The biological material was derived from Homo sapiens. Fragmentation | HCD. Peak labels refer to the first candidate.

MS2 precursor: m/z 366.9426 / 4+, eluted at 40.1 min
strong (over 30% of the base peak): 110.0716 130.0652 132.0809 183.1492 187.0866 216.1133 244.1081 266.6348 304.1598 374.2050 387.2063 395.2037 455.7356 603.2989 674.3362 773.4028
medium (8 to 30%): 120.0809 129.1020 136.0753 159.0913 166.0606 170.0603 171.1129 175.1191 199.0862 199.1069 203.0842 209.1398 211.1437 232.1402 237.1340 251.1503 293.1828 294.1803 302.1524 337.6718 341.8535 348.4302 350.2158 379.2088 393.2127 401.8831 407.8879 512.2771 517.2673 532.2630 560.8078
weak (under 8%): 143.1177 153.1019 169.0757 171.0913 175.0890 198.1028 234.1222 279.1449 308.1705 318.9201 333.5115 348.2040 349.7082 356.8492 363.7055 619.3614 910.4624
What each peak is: 175.1191 (y1), 232.1402 (y2), 395.2037 (y3), 198.1028 (y3++), 532.2630 (y4), 266.6348 (y4++), 603.2989 (y5), 302.1524 (y5++), 674.3362 (y6), 337.6718 (y6++), 773.4028 (y7), 387.2063 (y7++), 910.4624 (y8), 455.7356 (y8++), 304.1598 (y8+++), 512.2771 (y9++), 341.8535 (y9+++), 560.8078 (y10++), 374.2050 (y10+++), 407.8879 (y11+++), 244.1081 (b2), 216.1133 (a2), 143.1177 (internal-VA-CO), 171.1129 (internal-VA), 183.1492 (internal-PL-CO), 199.1069 (internal-TP), 209.1398 (internal-HV-CO), 211.1437 (internal-PL), 237.1340 (internal-HV), 251.1503 (internal-LH), 308.1705 (internal-HVA), 348.2040 (internal-PLH), 350.2158 (internal-LHV), 379.2088 (internal-HVAA), 110.0716 (imm. H), 136.0753 (imm. Y), 159.0913 (imm. W)
Best hit: GWTPLHVAAHYGR
Conf.: very high
Competing matches: none in contention
PTMs: none | Chemical formula: C68H97N21O16 | Calculated monoisotopic mass: 1463.7422 Da | Precursor error: -0.6 ppm | Share of listed intensity explained: 72% | Cleavages seen: 11 of 12 | Protein's organism: Homo sapiens | Neutral mass: 1463.741 Da | Order not fixed by the main ion series: G1-W2